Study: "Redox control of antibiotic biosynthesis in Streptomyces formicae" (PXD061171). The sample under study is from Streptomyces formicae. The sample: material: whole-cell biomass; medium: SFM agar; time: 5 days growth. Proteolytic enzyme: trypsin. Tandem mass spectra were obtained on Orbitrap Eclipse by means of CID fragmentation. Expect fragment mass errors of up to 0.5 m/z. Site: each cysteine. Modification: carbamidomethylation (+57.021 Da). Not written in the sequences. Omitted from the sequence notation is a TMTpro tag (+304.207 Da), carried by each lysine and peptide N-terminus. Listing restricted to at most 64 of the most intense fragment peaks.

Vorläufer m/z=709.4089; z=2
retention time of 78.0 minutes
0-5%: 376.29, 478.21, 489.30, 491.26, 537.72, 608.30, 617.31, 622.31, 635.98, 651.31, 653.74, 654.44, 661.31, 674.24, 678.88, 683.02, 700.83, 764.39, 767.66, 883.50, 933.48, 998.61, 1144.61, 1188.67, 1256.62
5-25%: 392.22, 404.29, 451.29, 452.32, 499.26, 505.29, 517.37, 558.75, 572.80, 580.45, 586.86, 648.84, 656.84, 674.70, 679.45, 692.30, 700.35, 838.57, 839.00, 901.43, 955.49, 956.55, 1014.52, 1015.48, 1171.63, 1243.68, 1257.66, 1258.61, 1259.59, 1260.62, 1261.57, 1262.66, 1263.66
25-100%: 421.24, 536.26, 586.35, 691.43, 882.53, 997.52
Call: VLHLDDFVR
Estimated confidence: high
Calculated monoisotopic mass: 1416.8050 Da; Precursor mass error: -1.2 ppm; Explained intensity: 34%; Bonds covered: 8 of 8; From protein: Myo-inositol 2-dehydrogenase (KY5_0161c, A0A291Q0G0); Stretches of unproven order: none
Interpreted peaks: 421.24 y3; 536.26 y4; 651.31 y5; 764.39 y6; 901.43 y7; 451.29 y7^2; 1014.52 y8; 404.29 b1; 517.37 b2; 654.44 b3; 882.53 b5; 997.52 b6; 1144.61 b7; 1243.68 b8; 376.29 a1; 489.30 a2; 700.35 prec-H2O^2; 998.61 b6+i; 1015.48 y8+i